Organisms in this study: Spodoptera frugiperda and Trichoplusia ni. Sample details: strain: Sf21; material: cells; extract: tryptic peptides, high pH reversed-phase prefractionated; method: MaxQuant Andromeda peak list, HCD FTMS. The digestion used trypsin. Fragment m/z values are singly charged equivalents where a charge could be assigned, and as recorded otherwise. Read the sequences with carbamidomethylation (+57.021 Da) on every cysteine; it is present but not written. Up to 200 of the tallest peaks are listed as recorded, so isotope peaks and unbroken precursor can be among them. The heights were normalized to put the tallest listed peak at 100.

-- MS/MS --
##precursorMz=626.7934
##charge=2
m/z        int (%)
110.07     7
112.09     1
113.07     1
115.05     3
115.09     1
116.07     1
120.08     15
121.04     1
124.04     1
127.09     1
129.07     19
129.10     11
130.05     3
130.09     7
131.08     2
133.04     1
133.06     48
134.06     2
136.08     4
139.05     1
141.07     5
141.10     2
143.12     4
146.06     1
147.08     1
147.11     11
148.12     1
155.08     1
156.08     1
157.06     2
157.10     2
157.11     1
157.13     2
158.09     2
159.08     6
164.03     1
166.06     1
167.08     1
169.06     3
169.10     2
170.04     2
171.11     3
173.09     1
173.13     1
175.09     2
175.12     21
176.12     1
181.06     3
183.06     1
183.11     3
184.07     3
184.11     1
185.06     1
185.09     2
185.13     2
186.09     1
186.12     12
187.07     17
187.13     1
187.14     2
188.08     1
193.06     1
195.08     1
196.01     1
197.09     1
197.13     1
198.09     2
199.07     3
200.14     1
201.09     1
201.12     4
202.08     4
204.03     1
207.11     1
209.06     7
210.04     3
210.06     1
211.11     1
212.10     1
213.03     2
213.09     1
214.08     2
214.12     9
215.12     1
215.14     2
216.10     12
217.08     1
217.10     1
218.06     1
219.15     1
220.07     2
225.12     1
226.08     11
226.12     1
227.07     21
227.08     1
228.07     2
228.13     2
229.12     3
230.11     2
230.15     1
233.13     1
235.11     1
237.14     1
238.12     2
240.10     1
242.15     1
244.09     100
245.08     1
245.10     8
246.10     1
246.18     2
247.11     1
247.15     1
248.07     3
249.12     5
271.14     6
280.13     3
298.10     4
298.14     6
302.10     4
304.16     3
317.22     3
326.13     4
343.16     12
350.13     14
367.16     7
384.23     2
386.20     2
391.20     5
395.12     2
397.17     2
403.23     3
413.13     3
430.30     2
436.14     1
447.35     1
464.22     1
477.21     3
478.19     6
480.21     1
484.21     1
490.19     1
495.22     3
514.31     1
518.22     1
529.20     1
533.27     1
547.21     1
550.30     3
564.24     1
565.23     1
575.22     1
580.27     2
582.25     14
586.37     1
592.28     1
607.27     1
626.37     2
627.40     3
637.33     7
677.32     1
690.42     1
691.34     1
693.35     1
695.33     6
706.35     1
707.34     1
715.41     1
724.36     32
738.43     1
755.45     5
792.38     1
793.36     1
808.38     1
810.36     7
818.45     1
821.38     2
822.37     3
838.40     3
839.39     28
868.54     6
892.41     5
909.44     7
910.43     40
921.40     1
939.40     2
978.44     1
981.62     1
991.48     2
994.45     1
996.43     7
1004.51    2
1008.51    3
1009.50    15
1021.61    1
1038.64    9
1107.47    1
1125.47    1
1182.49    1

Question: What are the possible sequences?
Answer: {"DQVAN[Deamidated]SSFVER": 0.99}

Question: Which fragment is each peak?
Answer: {"175.12": "y1", "304.16": "y2", "403.23": "y3", "550.30": "y4", "637.33": "y5", "724.36": "y6", "839.39": "y7", "910.43": "y8", "1009.50": "y9", "244.09": "b2", "343.16": "b3", "157.11": "y1-H2O", "158.09": "y1-NH3", "386.20": "y3-NH3", "533.27": "y4-NH3", "706.35": "y6-H2O", "821.38": "y7-H2O", "822.37": "y7-NH3", "892.41": "y8-H2O", "991.48": "y9-H2O", "226.08": "b2-H2O", "227.07": "b2-NH3", "326.13": "b3-NH3", "397.17": "b4-NH3", "216.10": "a2", "143.12": "int. VA-CO", "159.08": "int. AN[Deamidated]-CO", "171.11": "int. VA", "187.07": "int. AN[Deamidated]", "200.14": "int. QV-CO", "201.12": "int. VE-CO", "207.11": "int. SF-CO", "211.11": "int. VE-H2O", "228.13": "int. QV", "229.12": "int. VE", "235.11": "int. SF", "112.09": "immonium R-NH3", "120.08": "immonium F", "176.12": "y1 iso1", "188.08": "int. AN[Deamidated] iso1", "217.10": "a2 iso1", "227.08": "b2-H2O iso1", "228.07": "b2-NH3 iso1", "245.10": "b2 iso1", "246.10": "b2 iso2"}

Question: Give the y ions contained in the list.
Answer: y1, y2, y3, y4, y5, y6, y7, y8 and y9.

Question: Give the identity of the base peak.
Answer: Peak at m/z 244.09, assigned b2: the first 2 residues (DQ), charge 1+.

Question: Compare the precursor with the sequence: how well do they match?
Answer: Computed m/z 626.7938, giving -0.7 ppm error.

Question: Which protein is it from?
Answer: Heat shock protein 83 (A0A6M3Z4U2, Spodoptera frugiperda), residues 486 to 496; it is shared, with other genes numbering 3.